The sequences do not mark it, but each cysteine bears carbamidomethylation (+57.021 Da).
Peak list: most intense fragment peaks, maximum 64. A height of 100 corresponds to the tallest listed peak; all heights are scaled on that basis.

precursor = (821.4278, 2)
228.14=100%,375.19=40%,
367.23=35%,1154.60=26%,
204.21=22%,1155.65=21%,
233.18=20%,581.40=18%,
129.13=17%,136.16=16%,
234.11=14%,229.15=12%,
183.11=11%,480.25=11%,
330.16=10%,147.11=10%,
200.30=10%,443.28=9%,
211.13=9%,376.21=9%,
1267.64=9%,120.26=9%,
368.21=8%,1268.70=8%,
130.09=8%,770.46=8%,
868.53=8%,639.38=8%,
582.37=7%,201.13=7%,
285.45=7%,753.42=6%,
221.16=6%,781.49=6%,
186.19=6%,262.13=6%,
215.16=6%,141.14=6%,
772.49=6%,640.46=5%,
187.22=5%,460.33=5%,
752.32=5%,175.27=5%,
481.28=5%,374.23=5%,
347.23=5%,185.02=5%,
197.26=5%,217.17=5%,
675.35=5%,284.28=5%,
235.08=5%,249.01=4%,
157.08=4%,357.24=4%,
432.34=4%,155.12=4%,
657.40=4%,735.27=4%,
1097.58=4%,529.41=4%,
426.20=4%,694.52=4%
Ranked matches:
- INFIGNN[Deamidated]SSITIYGK	uncertain
- INFIGN[Deamidated]NSSITIYGK	uncertain
Protein match: LVIVD repeat protein (NU08_2333, A0A444VYU0)
Interpreted peaks for the first candidate: [(147.11, "y1"), (204.21, "y2"), (367.23, "y3"), (480.25, "y4"), (581.40, "y5"), (694.52, "y6"), (781.49, "y7"), (868.53, "y8"), (1097.58, "y10"), (1154.60, "y11"), (1267.64, "y12"), (228.14, "b2"), (375.19, "b3"), (129.13, "y1-18"), (186.19, "y2-18"), (211.13, "b2-17"), (357.24, "b3-18"), (200.30, "a2"), (347.23, "a3"), (460.33, "a4"), (120.26, "immonium F"), (136.16, "immonium Y"), (368.21, "y3 M+1"), (376.21, "b3 M+1"), (582.37, "y5 M+1"), (1155.65, "y11 M+1"), (1268.70, "y12 M+1")]

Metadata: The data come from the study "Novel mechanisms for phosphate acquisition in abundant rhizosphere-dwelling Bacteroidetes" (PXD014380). Source species: Flavobacterium sp. 316. Conditions of this sample: strain: DSM2064 (UW101); treatment: phosphate replete; dose: 1.4 mM KH2PO4; medium: Minimal A medium with glucose. Proteins were digested with trypsin. The instrument in this experiment was Orbitrap Fusion ETD. Low-resolution MS/MS; allow 0.5 m/z on fragment masses.